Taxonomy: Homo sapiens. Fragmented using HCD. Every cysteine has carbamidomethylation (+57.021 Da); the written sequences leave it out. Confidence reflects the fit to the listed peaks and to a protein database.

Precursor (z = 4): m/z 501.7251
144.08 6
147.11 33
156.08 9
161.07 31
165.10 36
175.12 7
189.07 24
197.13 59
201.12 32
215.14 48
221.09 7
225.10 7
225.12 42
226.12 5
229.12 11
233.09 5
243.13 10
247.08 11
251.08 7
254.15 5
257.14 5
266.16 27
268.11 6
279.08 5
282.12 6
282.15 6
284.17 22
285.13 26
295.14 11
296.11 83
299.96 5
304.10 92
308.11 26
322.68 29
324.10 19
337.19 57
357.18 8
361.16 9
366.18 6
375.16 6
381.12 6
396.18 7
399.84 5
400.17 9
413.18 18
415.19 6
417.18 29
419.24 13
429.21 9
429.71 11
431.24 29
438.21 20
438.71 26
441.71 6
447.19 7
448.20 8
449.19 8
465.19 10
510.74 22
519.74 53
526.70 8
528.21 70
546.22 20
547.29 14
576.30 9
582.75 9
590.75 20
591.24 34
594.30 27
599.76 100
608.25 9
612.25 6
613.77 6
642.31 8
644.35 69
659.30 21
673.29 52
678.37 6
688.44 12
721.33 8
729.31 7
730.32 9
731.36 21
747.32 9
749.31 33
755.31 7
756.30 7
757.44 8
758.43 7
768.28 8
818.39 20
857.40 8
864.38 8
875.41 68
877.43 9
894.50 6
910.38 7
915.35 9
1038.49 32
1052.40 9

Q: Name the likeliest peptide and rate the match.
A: {"ELGMDLFCYGSHYFHK": "99%"}

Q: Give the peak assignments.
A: y1 = 147.11, internal GM-CO = 161.07, internal GM = 189.07, internal DL-CO = 201.12, a2 = 215.14, internal YG = 221.09, b2-H2O = 225.12, internal DL = 229.12, b2 = 243.13, internal MD = 247.08, y2-H2O = 266.16, internal GSH = 282.12, b3-H2O = 282.15, y2 = 284.17, internal FH = 285.13, internal CY-CO = 296.11, internal GMD = 304.10, internal FC = 308.11, internal CY = 324.10, y5^2+ = 366.18, internal CYG = 381.12, b4-H2O = 413.18, y7-H2O^2+ = 429.21, y3 = 431.24, y7^2+ = 438.21, internal HYF = 448.20, y10^3+ = 449.19, y8-H2O^2+ = 510.74, y8^2+ = 519.74, b5-H2O = 528.21, b5 = 546.22, y4-H2O = 576.30, y9-H2O^2+ = 590.75, y9-NH3^2+ = 591.24, y4 = 594.30, y9^2+ = 599.76, b6 = 659.30, y10^2+ = 673.29, y11-NH3^2+ = 721.33, y5 = 731.36, y6 = 818.39, y7-H2O = 857.40, y7 = 875.41, y8 = 1038.49

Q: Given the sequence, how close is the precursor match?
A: We calculate m/z 501.7249, so the error is +0.4 ppm.

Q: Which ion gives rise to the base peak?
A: Assignment for m/z 599.76: y9^2+, i.e. the last 9 residues (CYGSHYFHK), charge 2+.

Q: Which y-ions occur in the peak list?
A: y1, y2, y3, y4, y5, y6, y7, y8, y9 and y10.